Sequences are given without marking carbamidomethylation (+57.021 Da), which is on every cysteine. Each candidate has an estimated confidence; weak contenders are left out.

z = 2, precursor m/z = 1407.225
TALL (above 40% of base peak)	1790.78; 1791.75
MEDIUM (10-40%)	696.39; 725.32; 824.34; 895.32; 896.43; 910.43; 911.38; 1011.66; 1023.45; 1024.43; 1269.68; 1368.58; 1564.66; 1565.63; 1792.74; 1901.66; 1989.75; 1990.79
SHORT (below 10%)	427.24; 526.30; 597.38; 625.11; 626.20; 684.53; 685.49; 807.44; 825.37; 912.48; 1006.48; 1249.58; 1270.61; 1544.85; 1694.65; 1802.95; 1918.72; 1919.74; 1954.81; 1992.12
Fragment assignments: y6 = 684.53, y6 M+1 = 685.49, b7 = 725.32, b8-NH3 = 807.44, b8 = 824.34, b8 M+1 = 825.37, b9 = 895.32, b9 M+1 = 896.43, y8 = 910.43, y8 M+1 = 911.38, b10-NH3 = 1006.48, y9 = 1011.66, b10 = 1023.45, b10 M+1 = 1024.43, b12 = 1249.58, y11 = 1269.68, y11 M+1 = 1270.61, y12 = 1368.58, b15 = 1544.85, y14 = 1564.66, y14 M+1 = 1565.63, y16 = 1790.78, y16 M+1 = 1791.75, b17 = 1802.95, y17 = 1918.72, y17 M+1 = 1919.74, y18 = 1989.75, y18 M+1 = 1990.79
Leading candidate: AQPEAEVVAQPEPVVEETPEPVAIER
How sure: probable
Could also be: -
Mods: none
Monoisotopic mass: 2812.4131 Da
Explained intensity: 84%
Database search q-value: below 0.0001
From protein: Signal recognition particle receptor FtsY (ftsY, P10121)
Measured neutral mass: 2812.435 Da

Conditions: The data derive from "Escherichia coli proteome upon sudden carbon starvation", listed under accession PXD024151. Biological source: Escherichia coli. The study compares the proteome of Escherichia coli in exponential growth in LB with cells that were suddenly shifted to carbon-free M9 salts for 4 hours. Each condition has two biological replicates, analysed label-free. Experimental condition: material: cells. Digestion: trypsin. Measured on LTQ Orbitrap Elite (CID). Fragment tolerance: 0.5 m/z.